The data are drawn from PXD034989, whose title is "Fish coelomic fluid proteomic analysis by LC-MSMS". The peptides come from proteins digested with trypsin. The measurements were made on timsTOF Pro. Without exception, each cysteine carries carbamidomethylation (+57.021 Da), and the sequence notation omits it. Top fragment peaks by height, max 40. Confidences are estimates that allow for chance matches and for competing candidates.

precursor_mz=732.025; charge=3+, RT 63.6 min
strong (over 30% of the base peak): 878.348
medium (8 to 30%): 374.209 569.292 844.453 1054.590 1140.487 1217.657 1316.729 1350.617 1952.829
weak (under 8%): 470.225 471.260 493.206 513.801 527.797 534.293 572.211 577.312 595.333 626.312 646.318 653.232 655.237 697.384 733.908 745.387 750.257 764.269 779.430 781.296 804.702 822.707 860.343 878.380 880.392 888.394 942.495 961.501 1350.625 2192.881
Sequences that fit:
- FKPGDTVVPLYVPQCGECK (confidence 99%)
Molecular formula: C98H152N24O29S2; Theoretical neutral mass: 2193.0598 Da; Bond coverage: 10 of 18; Stretches of unproven order: F1-T6, G16-K19
Peak identities: {"493.206": "y4", "653.232": "y5", "781.296": "y6", "878.348": "y7", "1140.487": "y9", "1350.617": "y11", "646.318": "b6", "745.387": "b7", "844.453": "b8", "471.260": "b9(2+)", "1054.590": "b10", "527.797": "b10(2+)", "1217.657": "b11", "1316.729": "b12", "764.269": "y6-NH3", "860.343": "y7-H2O", "374.209": "int. PLY", "470.225": "int. PGDTV", "569.292": "int. PGDTVV", "572.211": "int. PQCGE"}